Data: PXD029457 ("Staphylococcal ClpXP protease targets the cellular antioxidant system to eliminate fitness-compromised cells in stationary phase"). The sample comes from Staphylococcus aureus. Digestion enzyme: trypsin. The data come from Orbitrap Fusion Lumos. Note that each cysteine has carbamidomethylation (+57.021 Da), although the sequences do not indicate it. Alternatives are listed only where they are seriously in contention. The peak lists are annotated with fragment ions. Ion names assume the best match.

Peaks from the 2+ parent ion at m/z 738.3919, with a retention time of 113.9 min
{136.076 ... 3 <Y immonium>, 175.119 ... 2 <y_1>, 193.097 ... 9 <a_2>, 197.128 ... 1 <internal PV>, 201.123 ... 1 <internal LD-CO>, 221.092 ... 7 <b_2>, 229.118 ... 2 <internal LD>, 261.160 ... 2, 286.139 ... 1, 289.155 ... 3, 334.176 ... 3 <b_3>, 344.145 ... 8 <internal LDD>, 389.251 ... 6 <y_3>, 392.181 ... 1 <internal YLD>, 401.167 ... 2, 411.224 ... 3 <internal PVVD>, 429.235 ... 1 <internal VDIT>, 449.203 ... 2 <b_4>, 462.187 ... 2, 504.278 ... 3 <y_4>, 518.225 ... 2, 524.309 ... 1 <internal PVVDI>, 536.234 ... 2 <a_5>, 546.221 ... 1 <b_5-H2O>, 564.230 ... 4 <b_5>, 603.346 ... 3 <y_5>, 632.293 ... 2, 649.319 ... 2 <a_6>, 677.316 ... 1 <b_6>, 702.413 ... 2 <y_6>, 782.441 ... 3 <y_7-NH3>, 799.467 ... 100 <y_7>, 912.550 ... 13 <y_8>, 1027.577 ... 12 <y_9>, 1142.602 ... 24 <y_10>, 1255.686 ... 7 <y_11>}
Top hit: GYLDDIPVVDITR (99%)
Chemical formula: C66H106N16O22
Precursor mass error: +1.7 ppm
Intensity explained: 95%
Organism: Staphylococcus aureus
Observed mass: 1474.769 Da
Order taken from the database: G1-Y2, I11-T12